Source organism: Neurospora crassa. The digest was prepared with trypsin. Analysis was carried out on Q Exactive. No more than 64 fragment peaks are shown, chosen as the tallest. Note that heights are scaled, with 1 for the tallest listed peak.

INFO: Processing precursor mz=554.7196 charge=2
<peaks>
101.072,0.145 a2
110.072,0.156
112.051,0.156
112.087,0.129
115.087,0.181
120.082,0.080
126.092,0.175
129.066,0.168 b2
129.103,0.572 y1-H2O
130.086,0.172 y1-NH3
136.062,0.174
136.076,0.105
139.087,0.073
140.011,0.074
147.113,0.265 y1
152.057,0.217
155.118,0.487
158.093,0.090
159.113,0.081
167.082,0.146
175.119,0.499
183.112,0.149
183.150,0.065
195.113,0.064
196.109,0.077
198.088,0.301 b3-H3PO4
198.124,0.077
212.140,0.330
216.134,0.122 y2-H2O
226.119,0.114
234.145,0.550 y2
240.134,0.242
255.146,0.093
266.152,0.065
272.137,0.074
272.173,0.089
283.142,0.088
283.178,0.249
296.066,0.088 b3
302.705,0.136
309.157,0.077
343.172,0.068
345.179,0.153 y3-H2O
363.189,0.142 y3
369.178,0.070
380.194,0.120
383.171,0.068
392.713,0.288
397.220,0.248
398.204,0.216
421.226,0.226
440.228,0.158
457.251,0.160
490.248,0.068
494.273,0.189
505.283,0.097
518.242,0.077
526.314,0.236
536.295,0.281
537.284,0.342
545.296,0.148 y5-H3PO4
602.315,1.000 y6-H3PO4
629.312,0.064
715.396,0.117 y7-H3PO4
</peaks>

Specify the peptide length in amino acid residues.
A total of 10 residues.

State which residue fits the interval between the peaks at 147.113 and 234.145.
The two peaks differ by 87.032; this matches serine (S), residue mass 87.032.

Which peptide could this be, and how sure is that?
AGS(+79.97)LGS(+79.97)IESK
Assignment confidence: confident